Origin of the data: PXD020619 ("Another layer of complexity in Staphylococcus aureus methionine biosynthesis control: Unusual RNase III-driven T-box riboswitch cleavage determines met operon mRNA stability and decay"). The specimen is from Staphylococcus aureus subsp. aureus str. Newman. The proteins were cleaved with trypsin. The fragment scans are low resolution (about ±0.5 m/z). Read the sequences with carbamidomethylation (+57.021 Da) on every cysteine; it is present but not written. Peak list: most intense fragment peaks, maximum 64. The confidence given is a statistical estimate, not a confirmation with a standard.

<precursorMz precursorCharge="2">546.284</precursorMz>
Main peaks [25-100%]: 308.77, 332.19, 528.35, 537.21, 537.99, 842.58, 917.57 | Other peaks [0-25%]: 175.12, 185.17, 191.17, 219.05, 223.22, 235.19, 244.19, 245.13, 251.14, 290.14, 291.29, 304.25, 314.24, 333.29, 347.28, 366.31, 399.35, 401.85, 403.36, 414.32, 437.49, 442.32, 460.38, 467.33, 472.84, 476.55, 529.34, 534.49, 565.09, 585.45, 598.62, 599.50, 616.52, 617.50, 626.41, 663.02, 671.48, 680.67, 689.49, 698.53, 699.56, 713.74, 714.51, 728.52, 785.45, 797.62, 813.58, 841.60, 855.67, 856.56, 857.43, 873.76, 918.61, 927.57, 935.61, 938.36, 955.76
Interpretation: FAAADGRVER - confident, 99%
Modified residues: none
Chemical formula: C46H74N16O15
Bond coverage: 7 of 9
Protein: Large ribosomal subunit protein bL31B (rpmE2, A6QIW4)
Residues: 64-73
Neutral mass: 1090.553 Da
Peak assignments: 175.12 is y1, 191.17 is a2, 219.05 is b2, 290.14 is b3, 304.25 is y2, 308.77 is y5++, 403.36 is y3, 437.49 is y8++, 472.84 is y9++, 476.55 is b5, 537.21 is parent-H2O++, 599.50 is y5-NH3, 616.52 is y5, 617.50 is y5 iso1, 671.48 is b7-H2O, 689.49 is b7, 714.51 is y6-NH3, 785.45 is y7-NH3, 855.67 is y8-H2O, 856.56 is y8-NH3, 857.43 is y8-NH3 iso1, 917.57 is b9, 918.61 is b9 iso1, 927.57 is y9-NH3